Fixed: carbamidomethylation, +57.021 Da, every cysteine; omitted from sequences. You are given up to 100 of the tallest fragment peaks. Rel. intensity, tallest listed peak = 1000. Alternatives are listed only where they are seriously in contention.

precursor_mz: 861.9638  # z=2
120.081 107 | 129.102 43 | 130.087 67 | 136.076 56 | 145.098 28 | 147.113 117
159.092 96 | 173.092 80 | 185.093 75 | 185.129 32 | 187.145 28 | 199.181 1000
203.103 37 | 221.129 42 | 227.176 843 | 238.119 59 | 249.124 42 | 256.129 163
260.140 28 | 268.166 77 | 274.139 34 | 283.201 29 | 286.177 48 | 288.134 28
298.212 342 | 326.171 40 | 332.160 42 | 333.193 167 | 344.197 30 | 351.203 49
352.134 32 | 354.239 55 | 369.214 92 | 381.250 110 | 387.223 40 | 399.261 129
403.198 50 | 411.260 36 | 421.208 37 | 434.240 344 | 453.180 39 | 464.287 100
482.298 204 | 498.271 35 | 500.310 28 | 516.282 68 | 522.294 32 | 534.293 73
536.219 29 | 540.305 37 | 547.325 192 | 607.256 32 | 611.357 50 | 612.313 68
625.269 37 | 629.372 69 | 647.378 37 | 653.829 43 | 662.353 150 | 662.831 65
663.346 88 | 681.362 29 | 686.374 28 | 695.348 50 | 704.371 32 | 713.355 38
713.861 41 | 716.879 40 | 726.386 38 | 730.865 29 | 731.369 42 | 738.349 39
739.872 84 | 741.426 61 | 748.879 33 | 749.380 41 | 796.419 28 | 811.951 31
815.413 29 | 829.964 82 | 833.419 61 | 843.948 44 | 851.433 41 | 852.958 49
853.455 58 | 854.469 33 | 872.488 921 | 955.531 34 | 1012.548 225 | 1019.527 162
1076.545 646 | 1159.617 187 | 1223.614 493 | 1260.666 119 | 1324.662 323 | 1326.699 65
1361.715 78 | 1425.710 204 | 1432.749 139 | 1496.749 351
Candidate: IIATTFGM(+15.99)PLDITWK (0.99)
Calculated monoisotopic mass: 1721.9062 Da; Precursor error: +4.0 ppm; Residues whose order the peaks leave open: P9-L10
Annotated peaks: 120.081 [imm(F)], 129.102 [y1-H2O], 130.087 [y1-NH3], 145.098 [internal AT-CO], 147.113 [y1], 159.092 [imm(W)], 173.092 [internal AT], 185.093 [internal TT-H2O], 185.129 [internal IA], 199.181 [a2], 203.103 [internal TT], 221.129 [internal TF-CO], 227.176 [b2], 249.124 [internal TF], 256.129 [internal ATT-H2O], 260.140 [internal TW-CO], 268.166 [internal IAT-H2O], 274.139 [internal ATT], 286.177 [internal IAT], 288.134 [internal TW], 298.212 [b3], 326.171 [internal PLD], 333.193 [y2], 352.134 [internal FGM(+15.99)], 381.250 [b4-H2O], 387.223 [internal IATT], 399.261 [b4], 421.208 [internal ATTF], 434.240 [y3], 453.180 [internal TFGM(+15.99)], 482.298 [b5-H2O], 500.310 [b5], 540.305 [internal PLDIT], 547.325 [y4], 612.313 [y10(2+)], 629.372 [b6-H2O], 647.378 [b6], 653.829 [y11-H2O(2+)], 662.353 [y5], 662.831 [y11(2+)], 681.362 [y12-CH4SO(2+)], 713.355 [y12(2+)], 713.861 [y12(2+) M+1], 716.879 [y13-CH4SO(2+)], 726.386 [internal PLDITW], 739.872 [y13-H2O(2+)], 748.879 [y13(2+)], 749.380 [y13(2+) M+1], 796.419 [y14-H2O(2+)], 829.964 [parent-CH4SO(2+)], 833.419 [b8-H2O], 851.433 [b8], 852.958 [parent-H2O(2+)], 853.455 [parent-NH3(2+)], 872.488 [y7], 955.531 [y8-CH4SO], 1012.548 [y9-CH4SO], 1019.527 [y8], 1076.545 [y9], 1159.617 [y10-CH4SO], 1223.614 [y10], 1260.666 [y11-CH4SO], 1324.662 [y11], 1361.715 [y12-CH4SO], 1425.710 [y12], 1432.749 [y13-CH4SO], 1496.749 [y13]

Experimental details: The study covers Caenorhabditis briggsae and Pristionchus pacificus. Sample details: material: whole animals (gravid adults); genotype: wild type; treatment: IgG control (rabbit IgG); time: adult; extract: immunoprecipitation. Proteins were proteolysed with trypsin. Tandem mass spectra were obtained on Q Exactive Plus by means of HCD fragmentation.